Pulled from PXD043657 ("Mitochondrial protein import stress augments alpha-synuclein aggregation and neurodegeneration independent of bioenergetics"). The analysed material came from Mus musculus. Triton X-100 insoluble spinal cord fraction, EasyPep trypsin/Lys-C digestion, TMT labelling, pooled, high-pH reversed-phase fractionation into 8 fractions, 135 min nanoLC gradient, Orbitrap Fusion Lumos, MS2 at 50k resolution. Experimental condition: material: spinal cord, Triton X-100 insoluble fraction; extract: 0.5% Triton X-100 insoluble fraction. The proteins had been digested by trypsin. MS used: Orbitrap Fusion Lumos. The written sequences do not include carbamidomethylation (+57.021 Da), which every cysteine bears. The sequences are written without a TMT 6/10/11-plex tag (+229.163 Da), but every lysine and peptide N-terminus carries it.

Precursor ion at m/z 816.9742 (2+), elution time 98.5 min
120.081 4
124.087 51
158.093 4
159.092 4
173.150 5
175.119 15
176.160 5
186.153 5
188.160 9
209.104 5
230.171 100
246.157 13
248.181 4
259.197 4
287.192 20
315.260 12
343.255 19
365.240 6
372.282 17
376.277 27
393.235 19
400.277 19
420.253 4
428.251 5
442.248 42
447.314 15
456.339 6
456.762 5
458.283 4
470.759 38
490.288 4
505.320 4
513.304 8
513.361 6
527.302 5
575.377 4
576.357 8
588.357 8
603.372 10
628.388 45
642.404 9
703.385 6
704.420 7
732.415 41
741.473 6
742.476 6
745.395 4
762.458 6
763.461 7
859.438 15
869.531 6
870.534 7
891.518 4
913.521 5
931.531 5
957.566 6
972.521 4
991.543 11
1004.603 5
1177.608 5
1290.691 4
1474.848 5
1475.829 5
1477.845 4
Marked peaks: 175.119 -> y1, 246.157 -> y2, 991.543 -> y9, 1177.608 -> y11, 1290.691 -> y12, 343.255 -> b1, 456.339 -> b2, 642.404 -> b4, 931.531 -> b7, 158.093 -> y1-17, 393.235 -> y7-18^2, 913.521 -> b7-18, 315.260 -> a1, 230.171 -> intact tag
Peptide candidates: {"LIADTSTIITEAR": 0.99}
Mods: only the fixed ones; Formula: C68[13C]4H126N17[15N]O24; Bonds covered: 6 of 12; Residues the ladder does not order: A3-D4, T5-T7, I8-E11
Apparently also in the isolation window: GILDIQSVEAK (2+, m/z 816.00): 376.277 -> y1, 400.277 -> b2, 447.314 -> y2, 513.361 -> b3, 576.357 -> y3, 628.388 -> b4, 741.473 -> b5, 762.458 -> y5, 869.531 -> b6